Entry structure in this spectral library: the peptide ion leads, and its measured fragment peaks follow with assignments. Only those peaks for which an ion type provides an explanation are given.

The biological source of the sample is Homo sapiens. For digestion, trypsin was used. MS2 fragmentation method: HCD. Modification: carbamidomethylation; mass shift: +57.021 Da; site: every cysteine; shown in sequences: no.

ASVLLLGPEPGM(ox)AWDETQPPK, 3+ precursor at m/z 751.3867
127.088,5 "internal GP-CO"
155.082,17 "internal GP"
159.093,13 "immonium W"
199.182,4 "internal LL-CO"
213.161,3 "internal VL"
227.104,9 "internal PE"
227.176,3 "internal LL"
240.136,21 "b3-H2O"
244.167,15 "y2"
258.146,13 "b3"
284.125,3 "internal GPE"
300.195,4 "internal SVL"
302.117,4 "internal WD"
341.221,100 "y3"
343.236,4 "a4"
353.220,5 "b4-H2O"
371.231,22 "b4"
397.210,5 "internal LGPE"
413.277,4 "internal SVLL"
456.322,5 "a5"
466.304,14 "b5-H2O"
469.282,3 "y4"
484.314,23 "b5"
570.327,3 "y5"
579.389,5 "b6-H2O"
597.400,10 "b6"
654.821,4 "y12-CH4SO^2"
686.817,37 "y12^2"
699.374,13 "y6"
799.873,3 "y14^2"
814.398,33 "y7"
828.369,11 "y15^2"
884.919,3 "y16^2"
1000.478,11 "y8"
1001.482,12 "y8 M+1"
1071.519,16 "y9"
1372.624,5 "y12"
Conf.: 99%

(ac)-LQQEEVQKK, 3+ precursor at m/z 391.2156
101.070,10 "immonium Q"
102.055,26 "immonium E"
128.107,100 "a1"
129.102,25 "y1-H2O"
130.086,9 "y1-NH3"
147.113,13 "y1"
228.136,6 "internal VQ"
240.098,11 "internal QE-H2O"
251.671,3 "y4^2"
256.167,4 "a2"
258.110,6 "internal QE"
266.149,10 "b2-H2O"
275.207,19 "y2"
284.160,12 "b2"
307.188,3 "y5-H2O^2"
371.712,4 "y6-H2O^2"
380.718,4 "y6^2"
385.256,8 "y3-H2O"
386.240,12 "y3-NH3"
387.151,2 "internal QEE"
403.265,17 "y3"
412.224,7 "b3"
435.735,13 "y7-H2O^2"
436.231,18 "y7-NH3^2"
444.746,5 "y7^2"
499.768,15 "y8-H2O^2"
500.261,36 "y8-NH3^2"
502.334,18 "y4"
541.268,6 "b4"
613.375,4 "y5-H2O"
631.372,12 "y5"
760.415,10 "y6"
Conf.: 99%

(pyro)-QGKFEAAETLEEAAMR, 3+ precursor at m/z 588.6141
102.056,26 "immonium E"
104.054,7 "immonium M"
120.081,18 "immonium F"
158.093,5 "y1-NH3"
175.120,30 "y1"
187.145,16 "internal TL-CO"
201.088,6 "internal EA"
215.140,10 "internal TL"
241.082,6 "internal EE-H2O"
243.134,9 "internal LE"
259.092,7 "internal EE"
289.134,8 "y2-NH3"
297.157,4 "b3"
306.160,15 "y2"
377.198,26 "y3"
426.212,5 "b4-H2O"
444.225,8 "b4"
448.235,50 "y4"
464.216,5 "b9-H2O^2"
559.267,8 "y5-H2O"
573.268,11 "b5"
577.278,63 "y5"
644.306,21 "b6"
688.309,16 "y6-H2O"
706.321,100 "y6"
715.342,19 "b7"
819.405,20 "y7"
826.375,5 "b8-H2O"
844.383,19 "b8"
920.452,11 "y8"
927.422,23 "b9-H2O"
945.431,12 "b9"
Conf.: 99%